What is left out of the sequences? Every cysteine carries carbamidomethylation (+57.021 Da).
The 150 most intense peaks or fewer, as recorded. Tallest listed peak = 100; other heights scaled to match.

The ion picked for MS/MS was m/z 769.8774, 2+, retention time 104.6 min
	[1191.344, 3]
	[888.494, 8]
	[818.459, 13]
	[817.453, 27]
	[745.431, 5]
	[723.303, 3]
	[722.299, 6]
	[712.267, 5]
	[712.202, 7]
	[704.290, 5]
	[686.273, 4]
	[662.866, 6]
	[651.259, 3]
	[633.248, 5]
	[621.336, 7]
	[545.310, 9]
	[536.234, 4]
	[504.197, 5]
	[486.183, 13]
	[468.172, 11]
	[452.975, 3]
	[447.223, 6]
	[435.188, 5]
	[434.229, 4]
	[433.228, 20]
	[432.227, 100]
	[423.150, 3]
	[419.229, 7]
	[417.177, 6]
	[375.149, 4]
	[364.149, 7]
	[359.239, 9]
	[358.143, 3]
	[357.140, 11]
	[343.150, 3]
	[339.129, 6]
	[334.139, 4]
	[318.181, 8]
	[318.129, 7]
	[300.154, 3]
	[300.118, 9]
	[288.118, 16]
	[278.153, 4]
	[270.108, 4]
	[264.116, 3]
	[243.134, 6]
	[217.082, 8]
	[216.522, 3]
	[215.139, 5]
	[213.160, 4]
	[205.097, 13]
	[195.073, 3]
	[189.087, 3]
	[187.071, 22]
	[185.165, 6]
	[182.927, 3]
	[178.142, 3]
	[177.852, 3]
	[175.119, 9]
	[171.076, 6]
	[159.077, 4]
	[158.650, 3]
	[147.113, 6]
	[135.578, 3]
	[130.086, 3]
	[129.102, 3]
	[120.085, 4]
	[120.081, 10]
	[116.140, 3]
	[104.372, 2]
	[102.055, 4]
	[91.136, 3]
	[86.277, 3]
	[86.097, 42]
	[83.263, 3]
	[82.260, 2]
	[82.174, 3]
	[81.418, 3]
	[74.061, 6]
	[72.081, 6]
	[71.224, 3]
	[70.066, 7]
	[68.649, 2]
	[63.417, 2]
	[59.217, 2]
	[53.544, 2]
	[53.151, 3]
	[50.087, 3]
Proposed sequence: GETSEFAPVFDAIR
P(correct): 99%
Modifications: none | Calculated monoisotopic mass: 1537.7413 Da | Explained intensity: 45% | Protein's organism: Cryptococcus neoformans | Observed mass: 1537.740 Da | Residues the ladder does not order: G1-E2, P8-V9, F10-D11, A12-I13
Explained peaks: 70.066 [imm(P)]; 72.081 [imm(V)]; 74.061 [imm(T)]; 86.097 [imm(L/I)]; 102.055 [imm(E)]; 120.081 [imm(F)]; 159.077 [a2]; 175.119 [y1]; 187.071 [b2]; 270.108 [b3-H2O]; 288.118 [b3]; 300.118 [internal ETS-H2O]; 300.154 [internal DAI]; 318.129 [internal ETS]; 334.139 [internal FDA]; 357.140 [b4-H2O]; 358.143 [b4-H2O M+1]; 359.239 [y3]; 364.149 [internal SEF]; 375.149 [b4]; 435.188 [internal SEFA]; 486.183 [b5-H2O]; 504.197 [b5]; 621.336 [y5]; 633.248 [b6-H2O]; 651.259 [b6]; 704.290 [b7-H2O]; 722.299 [b7]; 723.303 [b7 M+1]; 817.453 [y7]; 818.459 [y7 M+1]; 888.494 [y8]
Probable co-eluting peptide: FGLEGCESLIPGMK, 2+, precursor 769.37. Ions: 147.113 [y1]; 205.097 [b2]; 278.153 [y2]; 318.181 [b3]; 432.227 [y4]; 447.223 [b4]; 545.310 [y5]; 745.431 [y7]

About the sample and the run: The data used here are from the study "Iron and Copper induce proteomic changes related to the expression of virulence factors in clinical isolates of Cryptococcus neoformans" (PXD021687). organism=Cryptococcus neoformans VNI. Sample details: strain: clinical isolate 2807 (VNI); material: cytoplasmic protein extract of yeast cells; medium: minimal medium. Digestion: trypsin. The instrument used was Q Exactive HF.